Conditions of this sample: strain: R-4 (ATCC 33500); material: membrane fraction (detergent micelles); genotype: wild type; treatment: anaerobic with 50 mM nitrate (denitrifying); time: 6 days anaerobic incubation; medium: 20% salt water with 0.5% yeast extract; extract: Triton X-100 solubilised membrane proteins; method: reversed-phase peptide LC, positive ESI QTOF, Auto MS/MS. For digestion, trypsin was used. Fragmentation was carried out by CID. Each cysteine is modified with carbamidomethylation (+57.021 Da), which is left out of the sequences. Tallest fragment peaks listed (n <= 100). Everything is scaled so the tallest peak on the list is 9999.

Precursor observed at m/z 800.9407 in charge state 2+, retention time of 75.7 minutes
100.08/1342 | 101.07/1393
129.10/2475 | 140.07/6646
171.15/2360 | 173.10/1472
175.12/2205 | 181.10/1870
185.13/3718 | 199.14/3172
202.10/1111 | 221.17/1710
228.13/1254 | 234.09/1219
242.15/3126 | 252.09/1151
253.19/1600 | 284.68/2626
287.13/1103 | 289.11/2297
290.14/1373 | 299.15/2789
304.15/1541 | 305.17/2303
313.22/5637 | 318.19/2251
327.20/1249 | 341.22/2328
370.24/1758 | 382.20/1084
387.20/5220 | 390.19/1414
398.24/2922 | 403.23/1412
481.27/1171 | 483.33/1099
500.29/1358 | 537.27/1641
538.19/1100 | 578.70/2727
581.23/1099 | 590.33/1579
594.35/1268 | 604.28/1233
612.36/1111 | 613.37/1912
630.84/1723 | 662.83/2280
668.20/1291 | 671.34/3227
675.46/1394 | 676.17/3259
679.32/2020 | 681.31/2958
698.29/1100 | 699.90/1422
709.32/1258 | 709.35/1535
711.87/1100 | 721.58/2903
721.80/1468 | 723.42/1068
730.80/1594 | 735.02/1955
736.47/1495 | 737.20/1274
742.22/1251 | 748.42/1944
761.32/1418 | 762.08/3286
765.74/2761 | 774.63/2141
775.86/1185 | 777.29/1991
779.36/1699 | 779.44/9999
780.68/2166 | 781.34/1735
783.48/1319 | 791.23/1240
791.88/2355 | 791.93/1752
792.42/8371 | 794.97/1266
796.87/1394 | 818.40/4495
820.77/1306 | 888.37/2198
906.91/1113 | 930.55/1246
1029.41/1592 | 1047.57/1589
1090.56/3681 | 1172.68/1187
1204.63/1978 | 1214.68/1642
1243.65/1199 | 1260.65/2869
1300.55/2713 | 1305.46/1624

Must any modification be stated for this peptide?
Yes, it has carbamylation on K8.

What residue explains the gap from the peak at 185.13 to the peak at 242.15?
A difference of 57.02 is observed; it matches glycine (G), residue mass 57.02.

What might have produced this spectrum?
1. IAGVGLTK[Carbamyl]FGNLPDR: 0.90

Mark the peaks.
* 792.42 = precursor-NH3++
* 313.22 = a4
* 387.20 = y3
* 818.40 = y7
* 185.13 = b2
* 1090.56 = y9
* 671.34 = y6
* 242.15 = b3
* 398.24 = b5
* 1260.65 = y11
* 341.22 = b4
* 175.12 = y1
* 370.24 = a5
* 791.93 = precursor-H2O++
* 630.84 = y11++
* 1214.68 = b12
* 537.27 = y9-NH3++
* 290.14 = y2
* 500.29 = y4
* 783.48 = b8
* 594.35 = b7-H2O
* 228.13 = internal AGV
* 327.20 = internal GVGL
* 930.55 = b9
* 1243.65 = y11-NH3
* 612.36 = b7

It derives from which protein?
Acetyl-CoA C-acyltransferase (paaJ, I3R2R7), residues 6 to 20.

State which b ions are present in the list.
b2, b3, b4, b5, b7, b8, b9 and b12.